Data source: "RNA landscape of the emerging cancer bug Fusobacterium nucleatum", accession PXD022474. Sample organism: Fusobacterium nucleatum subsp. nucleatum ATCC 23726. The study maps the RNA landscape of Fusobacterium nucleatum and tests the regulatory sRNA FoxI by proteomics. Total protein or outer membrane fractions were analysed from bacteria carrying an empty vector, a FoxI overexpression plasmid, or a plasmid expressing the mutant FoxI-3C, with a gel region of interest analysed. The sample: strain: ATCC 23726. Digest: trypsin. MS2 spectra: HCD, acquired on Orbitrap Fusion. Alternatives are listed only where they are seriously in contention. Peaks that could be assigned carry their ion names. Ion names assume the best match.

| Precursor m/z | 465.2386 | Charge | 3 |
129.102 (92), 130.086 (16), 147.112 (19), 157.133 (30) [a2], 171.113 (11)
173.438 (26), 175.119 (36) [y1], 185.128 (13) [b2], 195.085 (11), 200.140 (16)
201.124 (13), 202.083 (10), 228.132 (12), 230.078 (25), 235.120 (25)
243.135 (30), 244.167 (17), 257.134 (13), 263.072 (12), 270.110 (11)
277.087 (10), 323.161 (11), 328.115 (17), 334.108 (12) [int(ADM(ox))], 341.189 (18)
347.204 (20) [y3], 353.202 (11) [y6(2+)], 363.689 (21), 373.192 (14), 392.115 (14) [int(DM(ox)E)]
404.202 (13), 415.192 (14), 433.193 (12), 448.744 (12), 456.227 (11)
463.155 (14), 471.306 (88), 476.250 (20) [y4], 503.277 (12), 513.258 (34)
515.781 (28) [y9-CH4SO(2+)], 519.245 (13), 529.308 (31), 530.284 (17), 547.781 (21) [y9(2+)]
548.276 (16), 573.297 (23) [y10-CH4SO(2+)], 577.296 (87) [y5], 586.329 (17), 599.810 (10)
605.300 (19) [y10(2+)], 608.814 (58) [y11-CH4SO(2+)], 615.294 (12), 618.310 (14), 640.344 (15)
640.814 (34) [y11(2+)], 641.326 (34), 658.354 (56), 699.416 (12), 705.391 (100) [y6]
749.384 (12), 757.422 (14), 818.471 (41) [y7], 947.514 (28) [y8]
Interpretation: IADM(ox)EIKTETAR (near certain)
Modified residues: oxidation on M4
Formula: C57H100N16O22S
Calculated mass: 1392.6919 Da
Precursor error: +1.5 ppm
Matched intensity: 39%
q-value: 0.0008
Protein match: Acyl-CoA dehydrogenase, C-terminal domain protein (acdA, D5REL3)
Neutral mass: 1392.694 Da
Residues whose order the peaks leave open: T10-A11